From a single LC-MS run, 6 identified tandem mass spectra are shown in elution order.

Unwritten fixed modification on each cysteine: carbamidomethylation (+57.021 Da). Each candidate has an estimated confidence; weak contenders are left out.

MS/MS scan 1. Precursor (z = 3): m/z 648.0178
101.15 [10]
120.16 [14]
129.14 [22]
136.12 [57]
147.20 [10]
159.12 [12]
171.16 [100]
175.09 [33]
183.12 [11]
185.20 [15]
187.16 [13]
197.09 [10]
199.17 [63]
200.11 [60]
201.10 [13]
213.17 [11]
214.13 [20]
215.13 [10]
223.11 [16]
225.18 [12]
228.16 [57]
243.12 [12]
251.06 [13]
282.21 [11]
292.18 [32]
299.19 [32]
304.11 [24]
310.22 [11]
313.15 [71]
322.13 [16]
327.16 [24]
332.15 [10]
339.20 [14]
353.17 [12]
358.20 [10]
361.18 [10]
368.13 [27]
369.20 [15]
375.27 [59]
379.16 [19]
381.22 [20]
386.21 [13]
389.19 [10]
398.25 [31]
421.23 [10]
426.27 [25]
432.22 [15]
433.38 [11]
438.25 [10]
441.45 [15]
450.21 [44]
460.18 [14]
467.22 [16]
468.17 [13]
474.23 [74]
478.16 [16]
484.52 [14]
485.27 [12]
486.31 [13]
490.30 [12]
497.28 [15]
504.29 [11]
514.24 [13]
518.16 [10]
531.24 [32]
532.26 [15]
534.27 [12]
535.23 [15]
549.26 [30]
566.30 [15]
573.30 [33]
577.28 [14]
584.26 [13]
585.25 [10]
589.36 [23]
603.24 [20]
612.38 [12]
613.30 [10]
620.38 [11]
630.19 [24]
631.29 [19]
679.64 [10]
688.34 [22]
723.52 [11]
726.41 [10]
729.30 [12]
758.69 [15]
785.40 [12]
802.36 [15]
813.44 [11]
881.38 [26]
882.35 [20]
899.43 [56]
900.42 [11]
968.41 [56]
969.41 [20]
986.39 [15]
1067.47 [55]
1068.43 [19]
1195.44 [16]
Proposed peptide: VVNIASYQVS(-18.01)PNDVVSIR
Confidence: 0.90
Close rivals: none
Bonds covered: 14 of 17
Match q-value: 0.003
Residues whose order the peaks leave open: Y7-Q8, S16-I17
Marked peaks: [(175.09, "y1+"), (375.27, "y3+"), (474.23, "y4+"), (573.30, "y5+"), (688.34, "y6+"), (802.36, "y7+"), (899.43, "y8+"), (450.21, "y8++"), (968.41, "y9+"), (1067.47, "y10+"), (534.27, "y10++"), (723.52, "y13++"), (199.17, "b2+"), (313.15, "b3+"), (426.27, "b4+"), (497.28, "b5+"), (584.26, "b6+"), (358.20, "y3-NH3+"), (785.40, "y7-NH3+"), (566.30, "b6-H2O+"), (729.30, "b7-H2O+"), (171.16, "a2+"), (398.25, "a4+"), (136.12, "immonium Y"), (900.42, "y8+ isotope"), (969.41, "y9+ isotope"), (1068.43, "y10+ isotope")]

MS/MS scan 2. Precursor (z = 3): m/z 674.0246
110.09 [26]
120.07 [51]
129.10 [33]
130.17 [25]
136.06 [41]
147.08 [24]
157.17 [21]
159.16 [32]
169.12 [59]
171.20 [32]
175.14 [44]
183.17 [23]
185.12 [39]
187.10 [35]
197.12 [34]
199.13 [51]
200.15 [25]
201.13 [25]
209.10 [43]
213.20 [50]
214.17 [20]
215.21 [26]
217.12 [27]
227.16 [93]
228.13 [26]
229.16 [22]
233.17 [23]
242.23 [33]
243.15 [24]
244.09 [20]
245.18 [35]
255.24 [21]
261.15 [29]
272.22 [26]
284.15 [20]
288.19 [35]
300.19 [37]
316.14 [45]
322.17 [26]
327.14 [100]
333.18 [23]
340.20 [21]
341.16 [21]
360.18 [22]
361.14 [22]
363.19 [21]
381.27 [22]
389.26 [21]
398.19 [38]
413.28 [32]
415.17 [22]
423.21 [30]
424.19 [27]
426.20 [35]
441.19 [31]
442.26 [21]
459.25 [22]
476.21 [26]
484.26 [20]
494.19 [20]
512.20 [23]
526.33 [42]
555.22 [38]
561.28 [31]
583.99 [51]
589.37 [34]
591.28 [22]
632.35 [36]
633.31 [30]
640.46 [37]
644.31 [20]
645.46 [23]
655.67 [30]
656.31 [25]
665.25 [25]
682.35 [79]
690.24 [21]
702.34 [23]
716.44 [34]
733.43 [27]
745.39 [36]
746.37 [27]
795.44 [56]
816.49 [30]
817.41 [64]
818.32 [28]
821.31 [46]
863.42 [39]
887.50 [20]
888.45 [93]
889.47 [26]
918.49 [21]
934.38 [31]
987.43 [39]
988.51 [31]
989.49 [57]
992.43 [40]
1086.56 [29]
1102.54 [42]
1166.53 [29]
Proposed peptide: (+26.02)-EGNVEWLGSNLLGVHTIR
Confidence: 0.90
Close rivals: none
Bonds covered: 12 of 17
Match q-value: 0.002
Protein match: Uncharacterized protein (SPN3US_0262, G5DF05)
Residues whose order the peaks leave open: E1-G2, G8-L11, G13-V14
Marked peaks: [(175.14, "y1+"), (288.19, "y2+"), (389.26, "y3+"), (526.33, "y4+"), (682.35, "y6+"), (795.44, "y7+"), (583.99, "y11++"), (640.46, "y12++"), (733.43, "y13++"), (213.20, "b2+"), (327.14, "b3+"), (426.20, "b4+"), (555.22, "b5+"), (816.49, "b15++"), (157.17, "y1-H2O+"), (185.12, "a2+"), (110.09, "immonium H"), (159.16, "immonium W")]

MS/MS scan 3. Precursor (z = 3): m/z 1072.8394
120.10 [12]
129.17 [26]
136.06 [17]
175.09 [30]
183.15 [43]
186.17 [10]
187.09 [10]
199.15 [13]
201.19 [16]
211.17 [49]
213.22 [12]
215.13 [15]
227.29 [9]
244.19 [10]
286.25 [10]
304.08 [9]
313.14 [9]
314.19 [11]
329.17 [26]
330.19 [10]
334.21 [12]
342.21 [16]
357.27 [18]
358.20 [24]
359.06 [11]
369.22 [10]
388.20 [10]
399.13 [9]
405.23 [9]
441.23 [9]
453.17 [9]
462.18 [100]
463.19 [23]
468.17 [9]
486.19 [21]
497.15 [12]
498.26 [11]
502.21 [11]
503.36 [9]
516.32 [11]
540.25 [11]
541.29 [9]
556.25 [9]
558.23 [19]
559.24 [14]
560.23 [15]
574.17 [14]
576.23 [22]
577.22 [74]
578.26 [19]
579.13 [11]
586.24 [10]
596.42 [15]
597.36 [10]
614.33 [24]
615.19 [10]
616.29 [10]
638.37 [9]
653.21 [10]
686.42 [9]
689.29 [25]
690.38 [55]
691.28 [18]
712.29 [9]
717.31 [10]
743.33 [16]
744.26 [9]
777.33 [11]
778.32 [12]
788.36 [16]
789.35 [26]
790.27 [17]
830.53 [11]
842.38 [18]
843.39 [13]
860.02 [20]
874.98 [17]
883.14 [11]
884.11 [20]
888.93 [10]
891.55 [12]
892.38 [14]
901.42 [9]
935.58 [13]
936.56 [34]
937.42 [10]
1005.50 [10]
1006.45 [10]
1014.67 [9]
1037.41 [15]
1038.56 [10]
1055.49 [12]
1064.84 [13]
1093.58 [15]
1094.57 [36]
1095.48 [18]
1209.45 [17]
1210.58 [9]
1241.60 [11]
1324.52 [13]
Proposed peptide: DIKEQEVYM(+15.99)GEIPLMTDNGTFVIN(+0.98)GTER
Confidence: 0.98
Close rivals: none
Bonds covered: 18 of 27
Residues whose order the peaks leave open: D1-K3, M9-G10, E11-L14, M15-N18
Marked peaks: [(175.09, "y1+"), (304.08, "y2+"), (405.23, "y3+"), (462.18, "y4+"), (577.22, "y5+"), (690.38, "y6+"), (789.35, "y7+"), (936.56, "y8+"), (1037.41, "y9+"), (1094.57, "y10+"), (778.32, "y14++"), (357.27, "b3+"), (486.19, "b4+"), (614.33, "b5+"), (743.33, "b6+"), (842.38, "b7+"), (1005.50, "b8+"), (1209.45, "b10+"), (388.20, "y3-NH3+"), (560.23, "y5-NH3+"), (211.17, "b2-H2O+"), (468.17, "b4-H2O+"), (329.17, "a3+"), (120.10, "immonium F"), (136.06, "immonium Y"), (463.19, "y4+ isotope"), (578.26, "y5+ isotope"), (615.19, "b5+ isotope"), (691.28, "y6+ isotope"), (744.26, "b6+ isotope"), (790.27, "y7+ isotope"), (843.39, "b7+ isotope"), (937.42, "y8+ isotope"), (1038.56, "y9+ isotope"), (1095.48, "y10+ isotope"), (1210.58, "b10+ isotope")]

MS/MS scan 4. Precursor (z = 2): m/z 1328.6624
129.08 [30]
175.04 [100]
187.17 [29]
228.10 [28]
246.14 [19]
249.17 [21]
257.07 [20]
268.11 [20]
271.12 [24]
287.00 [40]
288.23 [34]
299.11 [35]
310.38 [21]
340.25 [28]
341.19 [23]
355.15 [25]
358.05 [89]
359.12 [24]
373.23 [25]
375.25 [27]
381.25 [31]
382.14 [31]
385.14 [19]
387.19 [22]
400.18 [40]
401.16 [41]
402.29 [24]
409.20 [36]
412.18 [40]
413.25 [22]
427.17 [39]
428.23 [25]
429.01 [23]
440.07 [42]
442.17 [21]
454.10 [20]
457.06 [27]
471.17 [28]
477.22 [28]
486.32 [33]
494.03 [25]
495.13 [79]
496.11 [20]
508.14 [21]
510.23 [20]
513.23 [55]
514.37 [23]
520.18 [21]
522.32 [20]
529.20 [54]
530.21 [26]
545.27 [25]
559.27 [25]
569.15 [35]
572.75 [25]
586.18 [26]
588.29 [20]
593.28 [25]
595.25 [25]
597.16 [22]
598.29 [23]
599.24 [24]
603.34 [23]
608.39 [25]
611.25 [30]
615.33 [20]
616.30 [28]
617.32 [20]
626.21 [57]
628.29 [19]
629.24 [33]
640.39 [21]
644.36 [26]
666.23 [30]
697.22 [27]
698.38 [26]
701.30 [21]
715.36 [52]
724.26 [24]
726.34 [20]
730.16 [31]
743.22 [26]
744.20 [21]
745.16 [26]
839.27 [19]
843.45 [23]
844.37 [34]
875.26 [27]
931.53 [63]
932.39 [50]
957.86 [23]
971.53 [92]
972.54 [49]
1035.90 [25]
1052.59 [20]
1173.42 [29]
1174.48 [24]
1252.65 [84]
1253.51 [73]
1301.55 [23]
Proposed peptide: DGNAVESAMTQHLQEISESVQLIR picked at isotope +1
Confidence: 0.98
Close rivals: none
Bonds covered: 15 of 23
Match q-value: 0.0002
Residues whose order the peaks leave open: D1-N3, S7-A8, T10-L13, E15-I16
Marked peaks: [(175.04, "y1+"), (401.16, "y3+"), (529.20, "y4+"), (628.29, "y5+"), (715.36, "y6+"), (844.37, "y7+"), (931.53, "y8+"), (1173.42, "y10+"), (1301.55, "y11+"), (287.00, "b3+"), (358.05, "b4+"), (457.06, "b5+"), (586.18, "b6+"), (744.20, "b8+"), (875.26, "b9+"), (271.12, "y2-NH3+"), (440.07, "b5-NH3+"), (569.15, "b6-NH3+"), (359.12, "b4+ isotope"), (530.21, "y4+ isotope"), (1174.48, "y10+ isotope")]

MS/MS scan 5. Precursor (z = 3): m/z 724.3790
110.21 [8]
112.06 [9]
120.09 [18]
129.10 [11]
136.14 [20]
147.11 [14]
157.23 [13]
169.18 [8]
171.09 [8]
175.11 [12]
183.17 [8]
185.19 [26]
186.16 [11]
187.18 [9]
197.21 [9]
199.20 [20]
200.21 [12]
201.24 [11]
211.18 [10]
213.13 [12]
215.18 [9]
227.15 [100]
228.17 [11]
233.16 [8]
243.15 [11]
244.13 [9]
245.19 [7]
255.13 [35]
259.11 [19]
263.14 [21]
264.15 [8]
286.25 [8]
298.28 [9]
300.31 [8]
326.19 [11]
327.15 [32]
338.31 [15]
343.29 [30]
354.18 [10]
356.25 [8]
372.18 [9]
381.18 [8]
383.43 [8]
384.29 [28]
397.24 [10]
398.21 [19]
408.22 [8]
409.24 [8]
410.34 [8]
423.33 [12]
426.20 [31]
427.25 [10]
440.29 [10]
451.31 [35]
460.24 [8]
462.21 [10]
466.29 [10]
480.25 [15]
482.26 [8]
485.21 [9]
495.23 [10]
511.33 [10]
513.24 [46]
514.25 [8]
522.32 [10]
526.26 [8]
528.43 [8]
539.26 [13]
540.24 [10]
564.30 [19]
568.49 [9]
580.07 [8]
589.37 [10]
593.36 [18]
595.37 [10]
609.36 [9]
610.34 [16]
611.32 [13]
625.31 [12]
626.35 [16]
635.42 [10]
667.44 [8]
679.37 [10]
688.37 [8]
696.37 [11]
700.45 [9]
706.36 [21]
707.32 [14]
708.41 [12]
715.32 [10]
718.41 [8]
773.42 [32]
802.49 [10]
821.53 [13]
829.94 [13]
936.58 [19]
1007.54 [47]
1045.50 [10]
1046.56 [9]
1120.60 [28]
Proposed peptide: (+26.02)-DLEEIPDNVIADLDIHPVK
Confidence: 0.85
Close rivals: none
Bonds covered: 13 of 18
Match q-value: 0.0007
Residues whose order the peaks leave open: D1-L2, P6-N8, P17-V18
Marked peaks: [(147.11, "y1+"), (343.29, "y3+"), (480.25, "y4+"), (593.36, "y5+"), (708.41, "y6+"), (821.53, "y7+"), (936.58, "y8+"), (1007.54, "y9+"), (1120.60, "y10+"), (610.34, "y11++"), (773.42, "y14++"), (829.94, "y15++"), (255.13, "b2+"), (513.24, "b4+"), (626.35, "b5+"), (526.26, "b9++"), (129.10, "y1-H2O+"), (326.19, "y3-NH3+"), (495.23, "b4-H2O+"), (227.15, "a2+"), (485.21, "a4+"), (718.41, "prec-H2O+++"), (110.21, "immonium H"), (514.25, "b4+ isotope")]

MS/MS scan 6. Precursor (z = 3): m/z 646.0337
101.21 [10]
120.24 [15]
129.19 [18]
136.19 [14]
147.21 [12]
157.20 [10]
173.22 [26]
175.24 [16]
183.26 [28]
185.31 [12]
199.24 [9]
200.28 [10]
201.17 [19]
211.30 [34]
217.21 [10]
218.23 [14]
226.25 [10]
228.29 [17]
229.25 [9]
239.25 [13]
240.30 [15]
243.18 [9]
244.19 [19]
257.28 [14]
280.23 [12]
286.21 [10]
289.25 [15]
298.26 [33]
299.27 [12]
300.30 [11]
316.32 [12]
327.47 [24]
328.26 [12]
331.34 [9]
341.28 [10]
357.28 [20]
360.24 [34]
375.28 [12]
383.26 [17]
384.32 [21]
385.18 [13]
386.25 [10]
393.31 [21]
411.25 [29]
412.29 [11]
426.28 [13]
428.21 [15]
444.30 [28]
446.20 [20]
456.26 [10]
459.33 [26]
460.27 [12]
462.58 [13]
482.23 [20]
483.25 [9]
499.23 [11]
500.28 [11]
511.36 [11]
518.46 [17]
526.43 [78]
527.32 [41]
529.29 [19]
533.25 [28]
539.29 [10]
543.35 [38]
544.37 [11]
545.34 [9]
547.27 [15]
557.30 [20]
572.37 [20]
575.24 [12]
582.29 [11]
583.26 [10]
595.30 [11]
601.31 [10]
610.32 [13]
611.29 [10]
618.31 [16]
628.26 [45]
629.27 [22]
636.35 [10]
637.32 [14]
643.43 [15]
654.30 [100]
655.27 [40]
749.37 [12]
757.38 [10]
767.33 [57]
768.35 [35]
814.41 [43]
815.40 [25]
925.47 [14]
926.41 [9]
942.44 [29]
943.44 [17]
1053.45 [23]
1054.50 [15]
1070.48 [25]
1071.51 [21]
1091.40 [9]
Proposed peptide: (+26.02)-IASLDQLVQQGNALVAAAK
Confidence: 0.90
Close rivals: none
Bonds covered: 17 of 18
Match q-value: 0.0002
Protein match: Putative major capsid protein (SPN3US_0075, G5DEG8)
Residues whose order the peaks leave open: I1-A2
Marked peaks: [(147.21, "y1+"), (218.23, "y2+"), (289.25, "y3+"), (360.24, "y4+"), (459.33, "y5+"), (572.37, "y6+"), (643.43, "y7+"), (757.38, "y8+"), (814.41, "y9+"), (942.44, "y10+"), (1070.48, "y11+"), (211.30, "b2+"), (298.26, "b3+"), (411.25, "b4+"), (526.43, "b5+"), (654.30, "b6+"), (767.33, "b7+"), (636.35, "b6-H2O+"), (637.32, "b6-NH3+"), (749.37, "b7-H2O+"), (412.29, "b4+ isotope"), (655.27, "b6+ isotope"), (768.35, "b7+ isotope"), (815.40, "y9+ isotope"), (943.44, "y10+ isotope"), (1071.51, "y11+ isotope")]

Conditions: Species sampled: Salmonella phage SPN3US. Peptides were produced with trypsin as the protease. Tandem mass spectra were obtained on Orbitrap Fusion Lumos. Fragment masses are of low resolution, good to about 0.5 m/z.